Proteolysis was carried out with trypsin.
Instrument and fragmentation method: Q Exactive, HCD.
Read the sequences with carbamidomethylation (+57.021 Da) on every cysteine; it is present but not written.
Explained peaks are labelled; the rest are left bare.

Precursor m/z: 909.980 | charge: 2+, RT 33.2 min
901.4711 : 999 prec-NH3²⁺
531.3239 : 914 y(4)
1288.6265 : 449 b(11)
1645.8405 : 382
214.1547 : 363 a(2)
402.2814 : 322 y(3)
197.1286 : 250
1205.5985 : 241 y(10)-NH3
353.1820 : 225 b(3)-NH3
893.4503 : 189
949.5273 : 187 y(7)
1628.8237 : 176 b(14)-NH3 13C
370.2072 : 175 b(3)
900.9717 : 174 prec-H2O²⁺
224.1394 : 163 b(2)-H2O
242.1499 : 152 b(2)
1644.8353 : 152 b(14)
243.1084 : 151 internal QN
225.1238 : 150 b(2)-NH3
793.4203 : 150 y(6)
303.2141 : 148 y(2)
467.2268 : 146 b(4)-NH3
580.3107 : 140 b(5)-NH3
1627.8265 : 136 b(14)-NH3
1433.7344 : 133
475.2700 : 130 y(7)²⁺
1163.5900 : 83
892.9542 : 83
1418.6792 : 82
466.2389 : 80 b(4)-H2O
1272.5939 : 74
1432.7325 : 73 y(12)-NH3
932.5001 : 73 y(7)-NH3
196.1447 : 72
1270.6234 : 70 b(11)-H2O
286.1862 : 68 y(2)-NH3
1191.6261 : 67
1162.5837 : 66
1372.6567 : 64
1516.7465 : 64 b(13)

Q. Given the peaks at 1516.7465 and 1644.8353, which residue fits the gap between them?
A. Delta = 128.0888; match: lysine (K) (residue mass 128.0950).

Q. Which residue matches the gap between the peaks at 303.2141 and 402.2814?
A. The peaks are 99.0673 apart, matching valine (V) with residue mass 99.0684.

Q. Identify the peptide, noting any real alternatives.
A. QLQNLGTDRFDEVKR
Probability correct: 99%
Alternatives: none found

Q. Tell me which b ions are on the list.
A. b2, b3, b11, b13 and b14.

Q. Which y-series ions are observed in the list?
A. y2, y3, y4, y6 and y7.

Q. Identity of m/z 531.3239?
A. m/z 531.3239 is labelled y(4), which refers to the last 4 residues (EVKR), charge 1+.

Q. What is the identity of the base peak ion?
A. mz=901.4711; ion=prec-NH3²⁺; description=the whole peptide after loss of ammonia